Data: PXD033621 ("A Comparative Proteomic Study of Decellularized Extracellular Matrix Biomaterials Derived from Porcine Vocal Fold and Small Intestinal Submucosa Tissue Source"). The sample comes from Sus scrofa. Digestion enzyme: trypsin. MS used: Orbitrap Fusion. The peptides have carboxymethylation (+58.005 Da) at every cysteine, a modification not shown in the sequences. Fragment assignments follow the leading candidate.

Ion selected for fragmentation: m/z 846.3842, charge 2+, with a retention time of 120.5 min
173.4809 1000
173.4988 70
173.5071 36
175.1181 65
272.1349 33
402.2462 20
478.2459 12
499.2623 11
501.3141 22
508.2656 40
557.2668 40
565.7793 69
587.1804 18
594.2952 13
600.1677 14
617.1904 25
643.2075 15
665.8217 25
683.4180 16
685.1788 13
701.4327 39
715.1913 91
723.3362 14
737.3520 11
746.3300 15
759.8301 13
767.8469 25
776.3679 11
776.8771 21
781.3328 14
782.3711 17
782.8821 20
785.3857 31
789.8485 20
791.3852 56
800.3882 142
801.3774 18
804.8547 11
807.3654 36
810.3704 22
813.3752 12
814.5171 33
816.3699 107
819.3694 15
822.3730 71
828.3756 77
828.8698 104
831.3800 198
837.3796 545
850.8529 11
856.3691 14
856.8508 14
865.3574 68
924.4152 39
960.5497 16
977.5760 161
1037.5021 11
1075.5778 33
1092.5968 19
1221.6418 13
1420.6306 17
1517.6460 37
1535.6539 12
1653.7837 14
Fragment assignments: 837.38 is prec-H2O++; 977.58 is y8; 715.19 is b6; 175.12 is y1; 701.43 is y6; 1517.65 is b13; 814.52 is y7; 1075.58 is y9-NH3; 272.13 is y2-NH3; 665.82 is y11++; 501.31 is y4; 402.25 is y3; 789.85 is y13++; 1092.60 is y9; 960.55 is y8-NH3; 683.42 is y6-H2O; 746.33 is y12++; 781.33 is y13-NH3++; 600.17 is b5
Proposed peptide: LSCAEDYLSLVLNR and a calcium ion in place of two protons (+37.947 Da), position not fixed by the fragments
How sure: 0.90
Other contenders: none